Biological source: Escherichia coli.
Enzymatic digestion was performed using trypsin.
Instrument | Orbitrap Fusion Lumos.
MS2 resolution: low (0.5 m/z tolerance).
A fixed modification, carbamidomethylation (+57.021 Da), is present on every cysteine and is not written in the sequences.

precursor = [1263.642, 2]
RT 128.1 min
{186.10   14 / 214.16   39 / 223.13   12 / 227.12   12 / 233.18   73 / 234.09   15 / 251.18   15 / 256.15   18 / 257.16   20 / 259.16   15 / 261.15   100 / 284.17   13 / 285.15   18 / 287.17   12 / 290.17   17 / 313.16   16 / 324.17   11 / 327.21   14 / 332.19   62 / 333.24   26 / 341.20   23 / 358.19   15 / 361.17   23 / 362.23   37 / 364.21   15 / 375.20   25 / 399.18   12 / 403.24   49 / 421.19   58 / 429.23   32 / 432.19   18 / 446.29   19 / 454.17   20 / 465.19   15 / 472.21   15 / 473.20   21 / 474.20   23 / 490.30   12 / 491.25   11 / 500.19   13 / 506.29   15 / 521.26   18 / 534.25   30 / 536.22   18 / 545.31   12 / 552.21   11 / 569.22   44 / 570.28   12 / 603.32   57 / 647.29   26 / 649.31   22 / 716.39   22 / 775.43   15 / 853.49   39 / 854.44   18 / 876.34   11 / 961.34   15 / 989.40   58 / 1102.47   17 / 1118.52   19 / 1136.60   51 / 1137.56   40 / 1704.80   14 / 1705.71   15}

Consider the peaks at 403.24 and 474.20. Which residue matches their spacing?
Delta = 70.96; match: alanine (A) (residue mass 71.04).

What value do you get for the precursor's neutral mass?
Computed: 2525.269 Da. Method: (m/z − 1.00728) × 2.

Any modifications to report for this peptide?
No, none.

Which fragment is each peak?
362.23 is y4, 490.30 is y5, 603.32 is y6, 716.39 is y7, 853.49 is y8, 1136.60 is y10, 1704.80 is y15, 332.19 is b3, 403.24 is b4, 474.20 is b5, 545.31 is b6, 186.10 is y2-H2O, 472.21 is y5-H2O, 473.20 is y5-NH3, 1118.52 is y10-H2O, 233.18 is a2, 375.20 is a4, 446.29 is a5, 261.15 is y3 or b2, 854.44 is y8 M+1, 1137.56 is y10 M+1, 1705.71 is y15 M+1

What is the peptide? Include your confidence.
FIAAAANYPENIDPWHILQTGGK
ID confidence: confident, 99%

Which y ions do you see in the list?
y4, y5, y6, y7, y8, y10 and y15.